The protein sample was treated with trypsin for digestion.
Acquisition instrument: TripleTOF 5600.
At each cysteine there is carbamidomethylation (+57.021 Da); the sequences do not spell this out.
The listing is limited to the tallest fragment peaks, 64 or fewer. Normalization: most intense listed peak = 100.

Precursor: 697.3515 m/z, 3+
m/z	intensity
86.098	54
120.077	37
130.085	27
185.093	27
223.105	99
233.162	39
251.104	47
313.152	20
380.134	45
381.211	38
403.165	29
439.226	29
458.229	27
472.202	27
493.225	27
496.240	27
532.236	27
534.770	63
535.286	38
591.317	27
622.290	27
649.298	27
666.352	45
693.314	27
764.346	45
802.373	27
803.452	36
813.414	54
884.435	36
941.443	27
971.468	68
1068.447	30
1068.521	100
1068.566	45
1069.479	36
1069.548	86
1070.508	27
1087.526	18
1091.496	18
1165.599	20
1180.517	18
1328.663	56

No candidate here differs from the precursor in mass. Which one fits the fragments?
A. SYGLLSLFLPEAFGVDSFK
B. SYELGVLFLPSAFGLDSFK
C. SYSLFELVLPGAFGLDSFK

Pick B, SYELGVLFLPSAFGLDSFK.

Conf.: strong
Annotation: 86.098 imm(L/I) | 130.085 y1-NH3+ | 185.093 int(PS) | 223.105 a2+ | 251.104 b2+ | 381.211 y3+ | 493.225 b4+ | 496.240 y4+ | 532.236 b5-H2O+ | 534.770 y10++ | 591.317 y11++ | 666.352 y6+ | 813.414 y7+ | 884.435 y8+ | 971.468 y9+ | 1068.521 y10+ | 1328.663 y12+